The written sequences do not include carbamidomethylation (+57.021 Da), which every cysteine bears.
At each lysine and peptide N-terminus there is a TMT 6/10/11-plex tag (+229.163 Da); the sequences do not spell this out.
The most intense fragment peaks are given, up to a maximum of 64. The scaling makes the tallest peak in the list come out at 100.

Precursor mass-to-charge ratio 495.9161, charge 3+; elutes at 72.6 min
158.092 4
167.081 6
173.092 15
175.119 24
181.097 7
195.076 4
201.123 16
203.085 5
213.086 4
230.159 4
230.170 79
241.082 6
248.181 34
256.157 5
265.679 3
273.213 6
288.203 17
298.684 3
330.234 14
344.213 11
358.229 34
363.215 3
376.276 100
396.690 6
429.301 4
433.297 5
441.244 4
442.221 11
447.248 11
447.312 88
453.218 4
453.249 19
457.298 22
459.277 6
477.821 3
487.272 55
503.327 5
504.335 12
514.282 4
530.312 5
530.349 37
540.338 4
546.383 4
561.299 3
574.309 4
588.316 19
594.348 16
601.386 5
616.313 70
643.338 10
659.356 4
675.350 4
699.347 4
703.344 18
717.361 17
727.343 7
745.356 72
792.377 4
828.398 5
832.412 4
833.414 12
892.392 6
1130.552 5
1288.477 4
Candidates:
* QEEEM[Oxidation]M[Oxidation]AK - 0.99
PTMs: oxidation on M5 and oxidation on M6 | Theoretical neutral mass: 1484.7257 Da | Precursor error: +0.5 ppm | Share of listed intensity explained: 62% | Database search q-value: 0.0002 | Protein match: Myosin-9 (MYH9, P35579) | Location: 843-850 | Measured neutral mass: 1484.726 Da | Stretches of unproven order: none
Ion assignments:
158.092 4 ?
167.081 6 ?
173.092 15 ?
175.119 24 ?
181.097 7 ?
195.076 4 ?
201.123 16 ?
203.085 5 ?
213.086 4 ?
230.159 4 ?
230.170 79 tag ion
241.082 6 ?
248.181 34 ?
256.157 5 ?
265.679 3 ?
273.213 6 ?
288.203 17 ?
298.684 3 ?
330.234 14 a1
344.213 11 ?
358.229 34 b1
363.215 3 ?
376.276 100 y1
396.690 6 ?
429.301 4 y2-H2O
433.297 5 ?
441.244 4 ?
442.221 11 ?
447.248 11 ?
447.312 88 y2
453.218 4 ?
453.249 19 ?
457.298 22 ?
459.277 6 a2
477.821 3 ?
487.272 55 b2
503.327 5 ?
504.335 12 ?
514.282 4 ?
530.312 5 ?
530.349 37 y3-CH4SO
540.338 4 ?
546.383 4 ?
561.299 3 ?
574.309 4 ?
588.316 19 a3
594.348 16 y3
601.386 5 ?
616.313 70 b3
643.338 10 ?
659.356 4 ?
675.350 4 ?
699.347 4 ?
703.344 18 ?
717.361 17 a4
727.343 7 b4-H2O
745.356 72 b4
792.377 4 ?
828.398 5 b5-CH4SO
832.412 4 ?
833.414 12 ?
892.392 6 b5
1130.552 5 ?
1288.477 4 ?

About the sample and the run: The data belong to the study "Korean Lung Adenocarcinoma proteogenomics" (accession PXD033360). The sample is from Homo sapiens. Experimental condition: material: lung tissue; clinical group: never-smoker lung adenocarcinoma without EGFR or ALK alteration; extract: tryptic peptides, high-pH reversed-phase fraction, global proteome; fraction: 4. The sample was digested using trypsin. Precursors were fragmented using HCD; instrument: Q Exactive.